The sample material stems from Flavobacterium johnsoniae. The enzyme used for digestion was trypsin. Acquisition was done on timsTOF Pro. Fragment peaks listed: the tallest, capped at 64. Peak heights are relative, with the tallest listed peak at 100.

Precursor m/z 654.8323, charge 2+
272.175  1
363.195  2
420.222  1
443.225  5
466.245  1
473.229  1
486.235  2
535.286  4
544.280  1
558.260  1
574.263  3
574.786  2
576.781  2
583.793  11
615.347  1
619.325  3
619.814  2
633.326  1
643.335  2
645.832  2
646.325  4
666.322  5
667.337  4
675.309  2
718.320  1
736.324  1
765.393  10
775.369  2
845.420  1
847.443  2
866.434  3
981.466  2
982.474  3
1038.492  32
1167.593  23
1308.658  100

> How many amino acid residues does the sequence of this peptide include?
A total of 13 residues.

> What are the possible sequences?
AAKGDTVMATSTR
Reliability: confident, 99%

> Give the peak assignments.
y3 at 363.195, y5 at 535.286, y6 at 666.322, y7 at 765.393, y8 at 866.434, y9 at 981.466, y10 at 1038.492, y11^2 at 583.793, y12^2 at 619.325, b5 at 443.225, b6 at 544.280, b7 at 643.335, b9 at 845.420, y11-H2O^2 at 574.786, a7 at 615.347, precursor-H2O^2 at 645.832, precursor-NH3^2 at 646.325, precursor at 1308.658

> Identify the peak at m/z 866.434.
Identity of m/z 866.434: y8 - the last 8 residues (TVMATSTR), charge 1+.

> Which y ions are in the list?
y3, y5, y6, y7, y8, y9, y10, y11 and y12.